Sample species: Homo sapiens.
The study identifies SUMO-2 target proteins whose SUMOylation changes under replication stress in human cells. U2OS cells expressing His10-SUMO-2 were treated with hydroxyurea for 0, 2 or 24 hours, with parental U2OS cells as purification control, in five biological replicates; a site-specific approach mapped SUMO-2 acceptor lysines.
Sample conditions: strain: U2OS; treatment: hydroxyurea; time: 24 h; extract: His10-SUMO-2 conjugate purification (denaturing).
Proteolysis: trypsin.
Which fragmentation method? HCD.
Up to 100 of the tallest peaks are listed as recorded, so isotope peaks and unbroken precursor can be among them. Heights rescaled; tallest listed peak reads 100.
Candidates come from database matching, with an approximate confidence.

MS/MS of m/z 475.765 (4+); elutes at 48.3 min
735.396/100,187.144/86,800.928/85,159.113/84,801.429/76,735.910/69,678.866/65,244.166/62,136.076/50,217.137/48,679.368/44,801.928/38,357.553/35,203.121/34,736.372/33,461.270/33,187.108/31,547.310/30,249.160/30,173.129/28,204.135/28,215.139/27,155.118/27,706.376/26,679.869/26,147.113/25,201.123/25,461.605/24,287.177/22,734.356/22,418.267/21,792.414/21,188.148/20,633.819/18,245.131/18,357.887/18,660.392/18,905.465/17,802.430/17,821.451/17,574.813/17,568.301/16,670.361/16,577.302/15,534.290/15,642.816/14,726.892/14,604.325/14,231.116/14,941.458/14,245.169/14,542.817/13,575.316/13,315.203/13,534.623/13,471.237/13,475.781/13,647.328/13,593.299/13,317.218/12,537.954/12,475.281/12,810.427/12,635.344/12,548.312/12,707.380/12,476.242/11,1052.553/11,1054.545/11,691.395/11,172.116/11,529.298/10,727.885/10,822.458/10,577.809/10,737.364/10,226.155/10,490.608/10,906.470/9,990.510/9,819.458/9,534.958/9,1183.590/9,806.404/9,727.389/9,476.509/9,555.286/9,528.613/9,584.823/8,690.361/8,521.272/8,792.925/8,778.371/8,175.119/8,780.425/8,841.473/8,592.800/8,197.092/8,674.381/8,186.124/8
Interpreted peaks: {"800.928": "y14++", "159.113": "y3++", "801.429": "y14++ 13C", "678.866": "y12++", "679.368": "y12++ 13C", "801.928": "y14++ 13C2", "187.108": "y2-NH3", "547.310": "y5", "173.129": "a2", "204.135": "y2", "679.869": "y12++ 13C2", "147.113": "y1", "201.123": "b2", "418.267": "y4", "792.414": "b14++", "660.392": "y6", "802.430": "y14++ 13C3", "534.290": "y14+++", "726.892": "y13-NH3++", "534.623": "y14+++ 13C", "317.218": "y3", "635.344": "y11++", "548.312": "y5 13C", "529.298": "y5-H2O", "727.885": "y13-NH3++ 13C2", "490.608": "y13+++", "534.958": "y14+++ 13C2", "727.389": "y13-NH3++ 13C", "528.613": "b14+++", "584.823": "y10++", "780.425": "y7-NH3", "186.124": "y2-H2O"}
Proposed peptides:
1. LSVMLSTRTNHIETLGK [99%]
Modified residues: none | Molecular formula: C81H142N24O26S | Calculated mass: 1899.0248 Da | Bonds covered: 12 of 16 | Source protein: General transcription factor 3C polypeptide 1 (GTF3C1, Q12789) | Order not shown by the fragments: L1-S2, R8-H11